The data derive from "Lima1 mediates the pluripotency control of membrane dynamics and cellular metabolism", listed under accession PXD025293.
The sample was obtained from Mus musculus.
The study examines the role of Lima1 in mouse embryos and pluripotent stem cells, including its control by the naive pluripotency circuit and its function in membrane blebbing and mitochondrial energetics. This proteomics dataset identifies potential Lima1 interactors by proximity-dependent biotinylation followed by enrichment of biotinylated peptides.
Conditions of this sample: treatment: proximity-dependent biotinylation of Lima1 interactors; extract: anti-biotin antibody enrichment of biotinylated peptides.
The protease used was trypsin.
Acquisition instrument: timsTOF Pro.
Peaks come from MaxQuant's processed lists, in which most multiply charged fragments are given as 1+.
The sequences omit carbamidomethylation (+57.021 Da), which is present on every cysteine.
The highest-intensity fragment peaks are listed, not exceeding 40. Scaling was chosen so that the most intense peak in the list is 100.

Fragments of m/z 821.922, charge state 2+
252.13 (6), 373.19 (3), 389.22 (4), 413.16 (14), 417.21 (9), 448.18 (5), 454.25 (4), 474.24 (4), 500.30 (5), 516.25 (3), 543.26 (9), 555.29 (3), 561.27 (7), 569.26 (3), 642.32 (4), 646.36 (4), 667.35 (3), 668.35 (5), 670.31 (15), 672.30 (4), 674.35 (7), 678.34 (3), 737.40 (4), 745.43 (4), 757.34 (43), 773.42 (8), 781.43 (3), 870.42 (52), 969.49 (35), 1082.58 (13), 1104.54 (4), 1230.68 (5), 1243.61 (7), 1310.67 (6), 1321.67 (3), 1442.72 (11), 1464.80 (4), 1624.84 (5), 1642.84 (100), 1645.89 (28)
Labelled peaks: 1642.84 (precursor) | 870.42 (y7) | 757.34 (y6) | 969.49 (y8) | 670.31 (y5) | 413.16 (y3) | 1082.58 (y9) | 1442.72 (y12) | 543.26 (b5-H2O) | 773.42 (b7) | 561.27 (b5) | 674.35 (b6) | 448.18 (internal SSLC) | 1230.68 (b11) | 474.24 (internal SLCL) | 1464.80 (b13) | 646.36 (a6) | 373.19 (internal CLV) | 678.34 (y11++) | 569.26 (y4)
Candidate: LSSLCLVLSTRPHC (0.98)
Modifications: only the fixed ones
Theoretical neutral mass: 1641.8331 Da
Cleavages seen: 10 of 13
Organism: Mus musculus